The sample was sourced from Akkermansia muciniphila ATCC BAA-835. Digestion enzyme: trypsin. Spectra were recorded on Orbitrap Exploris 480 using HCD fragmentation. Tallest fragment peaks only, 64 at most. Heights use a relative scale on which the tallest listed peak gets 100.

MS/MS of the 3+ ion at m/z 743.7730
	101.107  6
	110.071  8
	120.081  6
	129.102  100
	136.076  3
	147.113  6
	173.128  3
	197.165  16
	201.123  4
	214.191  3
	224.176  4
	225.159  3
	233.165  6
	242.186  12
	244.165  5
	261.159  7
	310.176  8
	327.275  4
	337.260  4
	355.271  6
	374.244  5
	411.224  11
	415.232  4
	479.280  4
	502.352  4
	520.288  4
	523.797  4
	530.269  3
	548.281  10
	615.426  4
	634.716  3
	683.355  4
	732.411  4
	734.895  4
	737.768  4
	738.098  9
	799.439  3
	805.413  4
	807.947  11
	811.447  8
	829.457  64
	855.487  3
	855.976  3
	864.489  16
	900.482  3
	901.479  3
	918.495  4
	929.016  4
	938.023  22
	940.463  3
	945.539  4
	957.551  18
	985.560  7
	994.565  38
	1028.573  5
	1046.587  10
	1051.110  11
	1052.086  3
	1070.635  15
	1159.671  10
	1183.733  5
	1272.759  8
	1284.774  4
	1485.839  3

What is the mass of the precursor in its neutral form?
The m/z less the proton mass (1.00728), all multiplied by 3, is 2228.297 Da.

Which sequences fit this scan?
KILFLESNTLLKPAIHTYK
Certainty: almost certain
Other candidates: none

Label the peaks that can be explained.
a_1 = 101.11, immonium H = 110.07, immonium F = 120.08, y_1-H2O = 129.10, immonium Y = 136.08, y_1 = 147.11, a_2 = 214.19, b_2-H2O = 224.18, b_2-NH3 = 225.16, internal-LF-CO = 233.17, b_2 = 242.19, internal-LF = 261.16, y_2 = 310.18, a_3 = 327.28, b_3-H2O = 337.26, b_3 = 355.27, internal-ILF = 374.24, y_3 = 411.22, y_7^2 = 415.23, y_8^2 = 479.28, internal-PAIHT = 520.29, b_9^2 = 523.80, y_4-H2O = 530.27, y_4 = 548.28, b_5 = 615.43, internal-PAIHTY = 683.36, y_6 = 732.41, p-H2O^3 = 737.77, p-NH3^3 = 738.10, y_14-NH3^2 = 799.44, y_14^2 = 807.95, y_7-H2O = 811.45, y_7 = 829.46, y_15-H2O^2 = 855.49, y_15-NH3^2 = 855.98, y_15^2 = 864.49, y_16-H2O^2 = 929.02, y_16^2 = 938.02, b_8 = 945.54, y_8 = 957.55, y_17-H2O^2 = 985.56, y_17^2 = 994.57, b_9-H2O = 1028.57, b_9 = 1046.59, y_18^2 = 1051.11, y_9 = 1070.64, b_10 = 1159.67, b_11 = 1272.76, y_11 = 1284.77, y_13 = 1485.84